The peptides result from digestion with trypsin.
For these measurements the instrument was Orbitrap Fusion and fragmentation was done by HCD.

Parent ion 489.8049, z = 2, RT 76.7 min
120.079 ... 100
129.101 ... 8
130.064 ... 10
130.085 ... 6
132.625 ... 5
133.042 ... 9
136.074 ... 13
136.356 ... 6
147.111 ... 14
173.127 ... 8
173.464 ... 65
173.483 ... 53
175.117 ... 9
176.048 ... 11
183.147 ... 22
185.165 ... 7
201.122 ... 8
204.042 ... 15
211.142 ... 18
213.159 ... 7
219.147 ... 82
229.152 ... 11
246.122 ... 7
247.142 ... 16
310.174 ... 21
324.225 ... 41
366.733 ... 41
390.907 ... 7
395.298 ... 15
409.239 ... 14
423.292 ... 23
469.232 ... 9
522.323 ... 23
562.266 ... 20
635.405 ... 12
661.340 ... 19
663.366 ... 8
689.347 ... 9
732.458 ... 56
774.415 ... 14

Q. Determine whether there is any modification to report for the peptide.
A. No, none.

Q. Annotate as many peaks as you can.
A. 147.111 -> y1, 310.174 -> y2, 409.239 -> y3, 522.323 -> y4, 635.405 -> y5, 732.458 -> y6, 366.733 -> y6++, 247.142 -> b2, 129.101 -> y1-H2O, 130.085 -> y1-NH3, 219.147 -> a2, 183.147 -> int(PL-CO), 211.142 -> int(PL), 213.159 -> int(LV), 324.225 -> int(PLL), 423.292 -> int(PLLV), 120.079 -> immonium F, 136.074 -> immonium Y

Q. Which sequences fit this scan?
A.
1) VFPLLVYK, 0.99

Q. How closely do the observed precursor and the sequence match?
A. A theoretical m/z of 489.8048 puts the error at +0.3 ppm.

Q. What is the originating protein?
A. Methyltransferase-like protein 7A (H4Q32_012273, A0ABQ8MLJ4), residues 285 to 292.